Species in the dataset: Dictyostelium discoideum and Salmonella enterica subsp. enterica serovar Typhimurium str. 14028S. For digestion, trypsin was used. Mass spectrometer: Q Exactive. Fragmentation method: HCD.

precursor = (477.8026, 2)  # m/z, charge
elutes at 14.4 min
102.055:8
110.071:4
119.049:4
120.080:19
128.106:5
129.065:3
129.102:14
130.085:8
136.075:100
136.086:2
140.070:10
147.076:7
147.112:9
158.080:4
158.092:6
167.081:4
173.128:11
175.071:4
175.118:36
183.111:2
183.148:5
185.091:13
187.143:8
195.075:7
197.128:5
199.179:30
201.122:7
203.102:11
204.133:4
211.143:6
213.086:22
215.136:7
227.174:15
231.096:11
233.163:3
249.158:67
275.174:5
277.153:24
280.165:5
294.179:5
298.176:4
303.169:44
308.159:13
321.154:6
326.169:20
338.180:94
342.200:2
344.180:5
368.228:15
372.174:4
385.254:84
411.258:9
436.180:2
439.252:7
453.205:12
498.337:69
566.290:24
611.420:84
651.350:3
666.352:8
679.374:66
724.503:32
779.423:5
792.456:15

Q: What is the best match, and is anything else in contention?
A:
  ETIIIPLR - 0.99

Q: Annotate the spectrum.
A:
611.420,y5
385.254,y3
498.337,y4
175.118,y1
724.503,y6
213.086,b2-H2O
326.169,b3-H2O
368.228,y3-NH3
231.096,b2
203.102,a2
102.055,a1
439.252,b4-H2O
158.092,y1-NH3
344.180,b3

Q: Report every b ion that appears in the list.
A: b2 and b3.

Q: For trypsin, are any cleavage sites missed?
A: None present.

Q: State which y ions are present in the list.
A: y1, y3, y4, y5 and y6.